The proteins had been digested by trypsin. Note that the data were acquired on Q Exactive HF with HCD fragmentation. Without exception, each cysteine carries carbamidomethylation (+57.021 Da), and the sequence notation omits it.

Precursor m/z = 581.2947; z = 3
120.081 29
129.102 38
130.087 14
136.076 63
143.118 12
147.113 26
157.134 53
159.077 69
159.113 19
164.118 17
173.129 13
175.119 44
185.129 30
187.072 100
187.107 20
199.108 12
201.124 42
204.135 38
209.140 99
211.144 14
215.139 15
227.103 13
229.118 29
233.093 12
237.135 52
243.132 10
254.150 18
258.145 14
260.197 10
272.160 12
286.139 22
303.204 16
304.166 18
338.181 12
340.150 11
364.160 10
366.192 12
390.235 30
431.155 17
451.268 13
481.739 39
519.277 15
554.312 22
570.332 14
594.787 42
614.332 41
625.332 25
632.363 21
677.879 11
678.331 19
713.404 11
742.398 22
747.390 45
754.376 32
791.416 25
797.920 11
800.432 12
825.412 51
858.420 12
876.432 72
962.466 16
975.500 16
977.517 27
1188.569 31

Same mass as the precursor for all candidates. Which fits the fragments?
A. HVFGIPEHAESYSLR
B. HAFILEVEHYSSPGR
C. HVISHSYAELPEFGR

HVFGIPEHAESYSLR, listed as A. Totals of matched b and y ions: 10 for A, 1 for B and 2 for C.

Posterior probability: 0.99
Identified fragments: 209.14 a2, 136.08 Y immonium, 237.14 b2, 825.41 y7, 175.12 y1, 594.79 y10++, 481.74 y8++, 754.38 y6, 1188.57 y10, 120.08 F immonium, 625.33 y5, 554.31 b5, 304.17 y5-H2O++, 962.47 y8, 366.19 b3-H2O, 364.16 internal PEH